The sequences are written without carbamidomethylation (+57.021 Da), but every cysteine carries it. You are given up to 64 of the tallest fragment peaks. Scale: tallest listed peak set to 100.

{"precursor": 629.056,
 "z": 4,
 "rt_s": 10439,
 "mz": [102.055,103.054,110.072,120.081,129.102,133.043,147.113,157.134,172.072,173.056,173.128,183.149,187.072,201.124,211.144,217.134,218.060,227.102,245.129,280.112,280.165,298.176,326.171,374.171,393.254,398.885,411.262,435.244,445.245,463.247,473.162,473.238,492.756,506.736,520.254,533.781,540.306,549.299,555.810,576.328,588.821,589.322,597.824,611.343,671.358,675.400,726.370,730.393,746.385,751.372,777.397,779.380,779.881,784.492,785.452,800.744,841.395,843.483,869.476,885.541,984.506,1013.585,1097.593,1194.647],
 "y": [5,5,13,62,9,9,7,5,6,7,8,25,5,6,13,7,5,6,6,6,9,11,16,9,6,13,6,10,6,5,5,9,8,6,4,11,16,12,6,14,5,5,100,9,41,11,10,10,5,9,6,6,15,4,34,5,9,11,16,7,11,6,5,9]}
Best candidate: PLSIEADDNGCFPLDGHVLCRK
Chance of being right: 99%
Other contenders: nothing close
Modified residues: only the fixed ones
Formula: C107H169N31O35S2
Matched intensity: 79%
Bond coverage: 18 of 21
From protein: Zyxin (ZYX, Q15942)
Measured neutral mass: 2512.195 Da
Order not shown by the fragments: P1-L2, G16-H17, C20-R21
Fragment assignments: 147.113 is y1+ +K, 463.247 is y3+ +CR, 576.328 is y4+ +L, 675.400 is y5+ +V, 869.476 is y7+ +GH, 435.244 is y7++, 984.506 is y8+ +D, 492.756 is y8++, 1097.593 is y9+ +L, 549.299 is y9++, 1194.647 is y10+ +P, 597.824 is y10++, 398.885 is y10+++, 671.358 is y11++ +F, 751.372 is y12++ +C, 779.881 is y13++ +G, 520.254 is y13+++, 211.144 is b2+ +PL, 298.176 is b3+ +S, 411.262 is b4+ +I, 540.306 is b5+ +E, 611.343 is b6+ +A, 726.370 is b7+ +D, 841.395 is b8+ +D, 129.102 is y1-H2O+, 588.821 is y10-H2O++, 280.165 is b3-H2O+, 393.254 is b4-H2O+, 183.149 is a2+, 172.072 is int. NG, 173.056 is int. DG, 173.128 is int. LS-CO, 187.072 is int. AD, 201.124 is int. LS, 217.134 is int. FP-CO, 218.060 is int. GC, 245.129 is int. FP, 326.171 is int. PLD, 473.238 is int. FPLD, 102.055 is immonium E, 110.072 is immonium H, 120.081 is immonium F, 133.043 is immonium C(cam), 589.322 is y10-H2O++ iso1

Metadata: The sample was prepared from Homo sapiens. Sample details: material: cell line; strain: KURAMOCHI. Peptides were produced with trypsin as the protease. Ions fragmented via HCD.